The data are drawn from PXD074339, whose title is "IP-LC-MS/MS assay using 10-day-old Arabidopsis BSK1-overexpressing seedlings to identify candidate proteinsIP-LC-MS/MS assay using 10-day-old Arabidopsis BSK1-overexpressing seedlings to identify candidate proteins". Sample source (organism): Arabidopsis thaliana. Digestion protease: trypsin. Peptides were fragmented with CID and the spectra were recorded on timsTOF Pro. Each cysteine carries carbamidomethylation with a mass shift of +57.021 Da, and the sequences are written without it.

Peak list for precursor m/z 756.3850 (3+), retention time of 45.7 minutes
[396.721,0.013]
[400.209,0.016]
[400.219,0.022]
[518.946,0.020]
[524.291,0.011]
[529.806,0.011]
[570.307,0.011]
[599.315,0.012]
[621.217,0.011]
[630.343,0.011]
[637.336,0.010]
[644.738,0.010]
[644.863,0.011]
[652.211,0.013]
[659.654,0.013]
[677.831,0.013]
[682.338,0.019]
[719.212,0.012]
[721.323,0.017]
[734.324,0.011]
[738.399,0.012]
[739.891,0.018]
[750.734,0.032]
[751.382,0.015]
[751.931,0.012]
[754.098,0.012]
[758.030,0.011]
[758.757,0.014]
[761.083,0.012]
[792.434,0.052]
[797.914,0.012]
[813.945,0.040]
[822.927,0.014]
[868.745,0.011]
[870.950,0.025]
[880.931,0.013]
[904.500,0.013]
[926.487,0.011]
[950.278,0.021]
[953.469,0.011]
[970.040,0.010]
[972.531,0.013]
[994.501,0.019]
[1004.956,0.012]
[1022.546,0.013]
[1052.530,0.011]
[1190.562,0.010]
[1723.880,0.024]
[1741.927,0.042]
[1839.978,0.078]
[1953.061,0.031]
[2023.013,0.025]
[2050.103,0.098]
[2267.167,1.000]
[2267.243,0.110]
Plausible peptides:
#1 CGPLVDLCRGPHIPNTSFVK (90%)
Error: -0.8 ppm; Explained intensity: 63%; Backbone bonds with an ion: 5 of 19; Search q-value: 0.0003; Observed mass: 2266.133 Da; Order not fixed by the main ion series: C1-G2, D6-I13, P14-K20
Explained peaks: y7 at 792.434; y7++ at 396.721; y15++ at 870.950; y16 +V at 1839.978; y17 +L at 1953.061; y18 +P at 2050.103; y15-NH3 at 1723.880; b19-NH3++ at 1052.530; precursor at 2267.167